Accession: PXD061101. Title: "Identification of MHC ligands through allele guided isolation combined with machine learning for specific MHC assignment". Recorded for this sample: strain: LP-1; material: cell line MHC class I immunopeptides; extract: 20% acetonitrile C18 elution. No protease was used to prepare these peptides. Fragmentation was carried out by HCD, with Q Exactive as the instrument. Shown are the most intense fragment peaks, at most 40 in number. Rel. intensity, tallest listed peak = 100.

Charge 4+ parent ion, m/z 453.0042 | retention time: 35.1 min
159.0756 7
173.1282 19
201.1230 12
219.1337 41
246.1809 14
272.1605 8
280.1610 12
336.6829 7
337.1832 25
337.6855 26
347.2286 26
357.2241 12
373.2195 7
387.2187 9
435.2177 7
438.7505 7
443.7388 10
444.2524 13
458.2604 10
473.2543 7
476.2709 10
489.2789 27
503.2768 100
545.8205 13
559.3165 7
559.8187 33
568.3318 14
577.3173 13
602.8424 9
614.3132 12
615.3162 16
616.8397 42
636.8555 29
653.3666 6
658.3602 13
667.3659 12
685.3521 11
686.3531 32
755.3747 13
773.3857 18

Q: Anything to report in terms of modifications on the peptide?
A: No, none to report.

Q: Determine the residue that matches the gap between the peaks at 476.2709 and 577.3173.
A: It works out to 101.0464, which fits threonine (T) (residue mass 101.0477).

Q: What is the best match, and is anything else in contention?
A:
  SRTVIRYELNTETVK - highly likely

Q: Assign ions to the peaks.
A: {"internal-TV-CO": 173.1282, "internal-TV": 201.1230, "y(2)": 246.1809, "y(5)-H2O++": 280.1610, "y(3)": 347.2286, "b(6)++": 357.2241, "b(4)": 444.2524, "y(4)-H2O": 458.2604, "y(4)": 476.2709, "b(8)++": 503.2768, "b(9)++": 559.8187, "y(5)": 577.3173, "b(10)++": 616.8397, "b(11)-H2O++": 658.3602, "b(11)++": 667.3659}

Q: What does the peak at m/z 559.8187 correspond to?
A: The annotation at m/z 559.8187 is b(9)++, which stands for the first 9 residues (SRTVIRYEL), charge 2+.

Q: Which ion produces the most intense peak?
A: The signal at m/z 503.2768 corresponds to b(8)++, namely the first 8 residues (SRTVIRYE), charge 2+.

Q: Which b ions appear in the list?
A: b4, b6, b8, b9, b10 and b11.

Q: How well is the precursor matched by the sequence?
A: The computed m/z is 453.0021; the error is therefore +4.7 ppm.